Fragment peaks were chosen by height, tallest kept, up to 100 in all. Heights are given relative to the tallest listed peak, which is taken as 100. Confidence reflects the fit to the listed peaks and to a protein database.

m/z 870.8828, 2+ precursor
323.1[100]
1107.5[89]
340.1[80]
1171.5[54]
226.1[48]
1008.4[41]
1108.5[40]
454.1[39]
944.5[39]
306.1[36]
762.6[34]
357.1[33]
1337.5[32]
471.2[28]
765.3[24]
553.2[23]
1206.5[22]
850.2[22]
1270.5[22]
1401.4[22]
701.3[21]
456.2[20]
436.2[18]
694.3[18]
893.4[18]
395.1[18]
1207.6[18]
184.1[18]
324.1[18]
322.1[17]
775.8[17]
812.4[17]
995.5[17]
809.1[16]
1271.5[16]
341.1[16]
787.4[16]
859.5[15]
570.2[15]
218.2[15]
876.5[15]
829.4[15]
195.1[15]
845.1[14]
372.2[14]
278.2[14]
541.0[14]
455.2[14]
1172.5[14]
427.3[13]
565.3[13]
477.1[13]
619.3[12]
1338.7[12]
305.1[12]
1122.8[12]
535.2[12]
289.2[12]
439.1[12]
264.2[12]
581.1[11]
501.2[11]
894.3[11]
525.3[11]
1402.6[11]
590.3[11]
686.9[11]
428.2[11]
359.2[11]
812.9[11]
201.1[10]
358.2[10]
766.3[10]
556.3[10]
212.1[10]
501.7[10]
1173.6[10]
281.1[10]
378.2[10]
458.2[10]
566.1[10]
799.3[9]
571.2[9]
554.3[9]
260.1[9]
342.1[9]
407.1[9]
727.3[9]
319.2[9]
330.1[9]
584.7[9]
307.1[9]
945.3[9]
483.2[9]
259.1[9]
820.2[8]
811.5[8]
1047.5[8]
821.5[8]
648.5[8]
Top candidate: NPQMVYDQAEEM[Oxidation]AAK (99%)
Molecular formula: C72H113N19O27S2; Explained intensity: 40%; Source protein: SSU ribosomal protein S1P (Tery_4663, Q10VU3); Protein's organism: Trichodesmium erythraeum; Neutral mass: 1739.751 Da
Labelled peaks:
184.1	a2
195.1	b2-NH3
201.1	y2-NH3
212.1	b2
218.2	y2
289.2	y3
322.1	b3-H2O
323.1	b3-NH3
340.1	b3
436.2	y4
454.1	b4-NH3
455.2	b4-NH3 isotope
471.2	b4
553.2	b5-NH3
554.3	b5-NH3 isotope
565.3	y5
570.2	b5
694.3	y6
701.3	y12(2+)
765.3	y7
766.3	y7 isotope
893.4	y8
894.3	y8 isotope
1008.4	y9
1047.5	b9
1171.5	y10
1172.5	y10 isotope
1270.5	y11
1271.5	y11 isotope
1401.4	y12
1402.6	y12 isotope

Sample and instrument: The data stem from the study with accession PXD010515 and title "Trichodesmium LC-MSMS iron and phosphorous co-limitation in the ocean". Organism: Trichodesmium erythraeum IMS101. Experimental condition: strain: IMS101. Digestion enzyme: trypsin. The spectra were recorded on Orbitrap Fusion. Fragment tolerance: 0.5 m/z.